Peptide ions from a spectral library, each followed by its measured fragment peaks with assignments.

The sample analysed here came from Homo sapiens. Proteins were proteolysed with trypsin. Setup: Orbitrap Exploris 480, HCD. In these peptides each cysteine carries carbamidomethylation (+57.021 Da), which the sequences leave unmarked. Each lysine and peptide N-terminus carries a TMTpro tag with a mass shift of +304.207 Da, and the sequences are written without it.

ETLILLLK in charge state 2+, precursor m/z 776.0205
110.071;14.2%
120.081;81.0%
136.075;40.6%
159.091;11.1%
169.097;21.2%
171.112;12.9%
175.119;17.8%
230.170;29.6%
233.180;21.8%
298.140;27.5%
305.214;39.1% "tag ion"
322.176;11.7%
323.224;55.7%
388.287;18.2%
406.262;13.0% "a1"
418.298;12.7%
420.241;17.6%
434.256;34.6% "b1"
451.319;91.0% "y1"
508.239;12.1%
535.303;25.9% "b2"
548.372;12.9%
553.329;10.8%
564.403;49.7% "y2"
648.389;59.1% "b3"
652.399;19.0%
677.487;48.2% "y3"
761.471;100.0% "b4"
766.441;51.8%
790.571;52.3% "y4"
874.555;82.4% "b5"
879.523;23.4%
903.655;23.2% "y5"
980.571;28.5%
987.639;56.8% "b6"
1100.723;16.7% "b7"
1389.902;23.5%
1390.903;24.9%
1393.910;23.6%
1395.920;25.7%
Match probability: 99%

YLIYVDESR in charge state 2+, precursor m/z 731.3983
110.071;8.1%
120.080;8.6%
136.075;28.8% "immonium Y"
158.092;15.3% "y1-NH3"
175.118;35.3% "y1"
230.170;13.9%
245.124;7.5% "y2-NH3"
262.150;47.7% "y2"
305.214;17.5% "tag ion"
323.224;11.5%
391.193;53.0% "y3"
404.282;7.1%
440.281;8.8% "a1"
451.319;8.0%
468.276;23.3% "b1"
506.219;5.7% "y4"
581.360;28.3% "b2"
694.444;32.6% "b3"
768.351;11.3% "y6"
840.439;6.3%
857.506;18.5% "b4"
881.432;9.1% "y7"
994.518;15.8% "y8"
1057.528;6.3%
1058.531;8.3%
1071.603;11.1% "b6"
1157.584;8.8%
1232.633;10.3%
1283.636;9.4%
1284.634;11.1%
1286.647;6.9%
1287.650;8.4%
1288.658;10.5%
1289.652;11.4%
1299.670;6.7%
1300.659;53.0%
1301.658;83.5%
1304.667;64.5%
1306.677;100.0%
1334.671;6.1%
Match probability: 99%

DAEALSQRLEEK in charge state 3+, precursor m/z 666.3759
230.169;20.2%
233.179;4.4%
305.213;11.5% "tag ion"
323.224;7.0%
388.286;5.0%
420.240;18.3% "b1"
451.318;16.3% "y1"
491.276;4.7% "b2"
580.360;10.1% "y2"
588.318;5.0% "b8²⁺"
620.319;13.6% "b3"
689.402;6.6% "y9²⁺"
691.354;18.3% "b4"
709.405;7.6% "y3"
709.883;4.5%
773.902;5.0% "b11²⁺"
782.907;11.1%
789.441;17.6% "y11²⁺"
804.437;10.5% "b5"
822.487;9.1% "y4"
846.955;4.6%
884.476;9.6%
891.471;5.1% "b6"
910.480;5.1%
911.986;7.8%
912.486;12.9%
918.490;16.6%
918.991;33.5%
920.495;45.4%
920.996;100.0%
934.489;5.2%
1420.756;3.8%
1421.756;8.8%
1667.843;4.6%
1670.848;4.0%
1674.839;6.0%
1682.861;12.3%
1684.867;23.4%
1688.873;18.7%
1712.860;4.9%
Match probability: 99%

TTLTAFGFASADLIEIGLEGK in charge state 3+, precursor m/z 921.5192
120.081;100.0% "immonium F"
138.055;9.0%
159.076;9.7% "AS internal"
230.170;9.3%
243.133;8.5% "IE internal"
274.103;10.3% "SAD internal"
305.214;12.5% "tag ion"
323.224;12.9%
345.140;16.0% "ASAD internal"
387.737;21.8%
396.742;9.4%
451.319;30.4% "y1"
470.276;26.8%
498.787;74.3%
508.340;91.4% "y2"
549.230;10.1%
572.321;39.4%
607.839;32.1%
620.392;21.0% "b3"
637.383;53.1% "y3"
642.351;8.1%
651.355;9.0%
677.869;9.4%
696.297;7.8%
703.430;7.7% "b4-H2O"
719.353;7.7%
721.440;27.7% "b4"
735.381;12.2%
750.467;29.2% "y4"
774.465;12.0% "b5-H2O"
792.477;78.8% "b5"
807.488;99.4% "y5"
939.545;54.8% "b6"
996.566;78.2% "b7"
1049.615;21.4% "y7"
1115.643;8.5% "a8"
1143.635;35.8% "b8"
1162.698;11.0% "y8"
1214.673;20.5% "b9"
1487.768;16.7% "b12"
Match probability: 99%

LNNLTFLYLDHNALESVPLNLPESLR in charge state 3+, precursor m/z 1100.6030
110.071;38.8% "immonium H"
120.081;27.2% "immonium F"
136.075;14.0% "immonium Y"
138.055;31.3%
168.065;9.2%
175.119;15.2% "y1"
204.086;13.4%
230.170;8.9%
305.214;8.6% "tag ion"
323.224;8.3%
375.234;7.3% "y3"
418.298;12.0% "b1"
421.755;11.0%
430.761;7.5%
451.319;12.9%
495.290;16.7%
584.302;7.7% "y5-NH3"
601.329;22.9% "y5"
646.383;12.1% "b3"
759.467;13.9% "b4"
824.953;12.9% "b11²⁺"
842.504;10.7% "b5-H2O"
860.515;18.6% "b5"
881.974;33.7% "b12²⁺"
917.493;29.9% "b13²⁺"
974.033;9.9% "b14²⁺"
989.574;7.5% "b6-H2O"
1007.582;20.9% "b6"
1038.593;100.0% "y9"
1039.057;11.5%
1073.067;13.7% "b16-H2O²⁺"
1120.667;23.5% "b7"
1137.661;13.3% "y10"
1224.694;27.8% "y11"
1283.730;14.3% "b8"
1353.736;26.5% "y12"
1466.820;21.3% "y13"
1511.841;18.3% "b10"
1537.857;19.6% "y14"
1651.898;16.3% "y15"
Match probability: 99%

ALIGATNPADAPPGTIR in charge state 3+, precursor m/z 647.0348
110.071;10.2%
120.080;16.1%
136.075;11.3%
141.102;24.2% "PA-CO internal"
155.081;6.8% "PG internal"
169.097;14.0% "PA internal"
175.119;24.5% "y1"
212.102;23.9% "NP internal"
216.097;8.0% "TN internal"
230.170;12.6%
249.086;7.6%
277.223;7.5%
284.123;42.1% "PAD internal"
305.214;12.9% "tag ion"
320.692;12.4% "y6²⁺"
323.224;36.6%
330.223;12.6%
355.160;11.9% "PADA internal"
376.251;41.0% "b1"
407.260;7.5%
451.319;14.5%
489.334;85.6% "b2"
543.324;27.1% "y5"
580.343;6.6%
602.418;65.7% "b3"
622.365;6.9% "y6-H2O"
623.348;16.0% "y6-NH3"
625.726;6.7%
640.376;100.0% "y6"
659.439;83.3% "b4"
702.483;8.9% "a5"
711.413;95.4% "y7"
730.477;44.2% "b5"
813.513;21.8% "b6-H2O"
826.439;68.3% "y8"
831.524;22.1% "b6"
897.477;27.5% "y9"
927.559;8.2% "b7-H2O"
945.567;30.8% "b7"
994.529;56.6% "y10"
Match probability: 99%